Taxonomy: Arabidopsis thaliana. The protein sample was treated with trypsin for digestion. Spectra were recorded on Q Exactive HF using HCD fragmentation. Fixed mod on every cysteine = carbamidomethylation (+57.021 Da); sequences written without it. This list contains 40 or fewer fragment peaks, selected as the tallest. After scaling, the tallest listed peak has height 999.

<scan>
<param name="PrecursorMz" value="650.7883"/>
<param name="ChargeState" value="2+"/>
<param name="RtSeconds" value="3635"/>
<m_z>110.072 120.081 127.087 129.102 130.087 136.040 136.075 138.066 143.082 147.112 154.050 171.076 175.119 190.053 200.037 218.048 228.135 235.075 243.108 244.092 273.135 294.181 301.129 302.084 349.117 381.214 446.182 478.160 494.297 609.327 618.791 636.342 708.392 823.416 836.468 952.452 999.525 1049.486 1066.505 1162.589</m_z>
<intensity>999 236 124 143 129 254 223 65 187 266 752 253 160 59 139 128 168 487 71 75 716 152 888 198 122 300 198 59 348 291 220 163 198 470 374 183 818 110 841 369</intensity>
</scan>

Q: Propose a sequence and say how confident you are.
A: {"SM(+15.99)NEDVDLSFK": 0.99}

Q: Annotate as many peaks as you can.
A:
147.112	y1 +K
294.181	y2 +F
381.214	y3 +S
494.297	y4 +L
609.327	y5 +D
708.392	y6 +V
823.416	y7 +D
952.452	y8 +E
1066.505	y9 +N
235.075	b2 +SM(+15.99)
349.117	b3 +N
478.160	b4 +E
129.102	y1-H2O
130.087	y1-NH3
1049.486	y9-NH3
171.076	b2-CH4SO
618.791	precursor-CH4SO^2
120.081	imm(F)
Further peaks fit a co-eluting peptide: HYYSIAINYR/2 at m/z 650.33, with y1 175.119, b2 301.129, y5 636.342, y7 836.468, y8 999.525, y9 1162.589